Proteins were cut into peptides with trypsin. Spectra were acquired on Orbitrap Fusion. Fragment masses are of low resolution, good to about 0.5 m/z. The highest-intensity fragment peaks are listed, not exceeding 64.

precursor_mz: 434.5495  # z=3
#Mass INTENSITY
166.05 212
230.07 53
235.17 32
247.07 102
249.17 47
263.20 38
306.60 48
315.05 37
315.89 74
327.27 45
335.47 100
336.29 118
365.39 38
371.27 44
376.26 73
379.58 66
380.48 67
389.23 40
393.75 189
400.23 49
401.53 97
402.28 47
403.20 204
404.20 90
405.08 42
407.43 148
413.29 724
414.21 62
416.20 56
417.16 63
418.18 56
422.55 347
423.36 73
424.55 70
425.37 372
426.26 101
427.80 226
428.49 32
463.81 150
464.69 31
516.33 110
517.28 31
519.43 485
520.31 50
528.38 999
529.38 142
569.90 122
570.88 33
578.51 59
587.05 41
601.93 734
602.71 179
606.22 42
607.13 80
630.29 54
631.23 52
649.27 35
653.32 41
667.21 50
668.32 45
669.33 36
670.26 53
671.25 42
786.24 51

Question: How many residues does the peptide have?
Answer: Peptide length = 11 residues.

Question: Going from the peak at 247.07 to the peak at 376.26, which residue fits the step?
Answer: The spacing comes out at 129.19. That corresponds to glutamate (E), residue mass 129.04.

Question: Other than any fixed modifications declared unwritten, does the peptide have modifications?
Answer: Yes. To be listed: oxidation on M2 and carbamidomethylation on C5.

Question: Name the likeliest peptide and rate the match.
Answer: VM[Oxidation]ELC[Carbamidomethyl]HIAANK
Chance of being right: 0.99

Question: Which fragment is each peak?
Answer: b2 (247.07), y6(2+) (327.27), b3 (376.26), b6(2+) (393.75), y10(3+) (401.53), y4 (403.20), y7(2+) (407.43), y8(2+) (463.81), y5 (516.33), y5 iso1 (517.28), y9-H2O(2+) (519.43), y9(2+) (528.38), y10(2+) (601.93), b5 (649.27), y6 (653.32), b6 (786.24)

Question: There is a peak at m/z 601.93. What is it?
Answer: m/z: 601.93 | Ion: y10(2+) | Description: the last 10 residues (MELCHIAANK), charge 2+